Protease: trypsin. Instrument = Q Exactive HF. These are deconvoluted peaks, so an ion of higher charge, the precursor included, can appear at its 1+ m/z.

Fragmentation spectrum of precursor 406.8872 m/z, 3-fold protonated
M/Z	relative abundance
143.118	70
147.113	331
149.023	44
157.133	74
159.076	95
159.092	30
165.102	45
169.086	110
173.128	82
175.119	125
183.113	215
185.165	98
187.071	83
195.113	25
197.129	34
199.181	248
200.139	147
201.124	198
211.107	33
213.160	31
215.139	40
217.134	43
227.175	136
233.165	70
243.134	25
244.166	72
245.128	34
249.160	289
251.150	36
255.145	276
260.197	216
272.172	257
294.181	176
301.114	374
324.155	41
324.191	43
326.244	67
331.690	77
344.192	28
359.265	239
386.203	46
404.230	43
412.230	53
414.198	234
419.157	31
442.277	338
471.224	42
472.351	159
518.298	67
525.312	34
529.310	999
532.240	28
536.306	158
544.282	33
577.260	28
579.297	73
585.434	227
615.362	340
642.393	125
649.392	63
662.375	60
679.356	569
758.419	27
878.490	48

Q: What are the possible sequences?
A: DANLYISGLPR
Reliability: 99%

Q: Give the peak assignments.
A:
m/z 175.119: y1
m/z 272.172: y2
m/z 442.277: y4
m/z 529.310: y5
m/z 642.393: y6
m/z 187.071: b2
m/z 301.114: b3
m/z 414.198: b4
m/z 577.260: b5
m/z 255.145: y2-NH3
m/z 159.076: a2
m/z 386.203: a4

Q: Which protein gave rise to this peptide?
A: ELAV-like protein 1 (Elavl1, P70372), residues 105 to 115.

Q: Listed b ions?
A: b2, b3, b4 and b5.

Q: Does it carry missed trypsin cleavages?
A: Missed cleavages: none.